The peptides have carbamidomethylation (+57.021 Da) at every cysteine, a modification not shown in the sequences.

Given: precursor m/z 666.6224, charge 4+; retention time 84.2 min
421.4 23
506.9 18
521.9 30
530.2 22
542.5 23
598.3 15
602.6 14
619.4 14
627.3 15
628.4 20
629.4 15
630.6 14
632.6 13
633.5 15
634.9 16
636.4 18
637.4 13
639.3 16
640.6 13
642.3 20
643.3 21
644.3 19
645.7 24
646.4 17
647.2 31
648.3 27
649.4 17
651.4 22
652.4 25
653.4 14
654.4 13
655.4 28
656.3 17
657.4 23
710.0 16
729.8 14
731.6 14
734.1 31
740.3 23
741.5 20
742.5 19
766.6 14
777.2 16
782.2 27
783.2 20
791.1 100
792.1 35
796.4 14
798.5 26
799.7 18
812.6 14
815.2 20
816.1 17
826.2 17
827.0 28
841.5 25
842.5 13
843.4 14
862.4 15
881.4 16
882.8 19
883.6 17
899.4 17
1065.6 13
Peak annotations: y4+ = 530.2; y5+ = 643.3; y7+ = 841.5; y14++ = 791.1; b8+ = 899.4; b12++ = 647.2; b14++ = 740.3; b8-H2O+ = 881.4; b10-H2O+ = 1065.6; y7+ isotope = 842.5
Sequence: EITINQSLLAPLSVDIDPTIQQVR
Estimated probability: 90%
Calculated mass: 2662.4541 Da
Mass error: +2.4 ppm
Matched intensity: 22%
Bonds covered: 7 of 23
From protein: Keratin, type II cytoskeletal 7 (Krt7, Q9DCV7)
Organism: Mus musculus
Order taken from the database: E1-L8, L9-A10, P11-L12, S13-V14, D15-D17, P18-T19, Q21-R24

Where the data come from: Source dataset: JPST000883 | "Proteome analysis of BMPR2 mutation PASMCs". The biological source of the sample is Mus musculus. Protease: trypsin. Data acquired on Orbitrap Fusion ETD. Expect fragment mass errors of up to 0.5 m/z.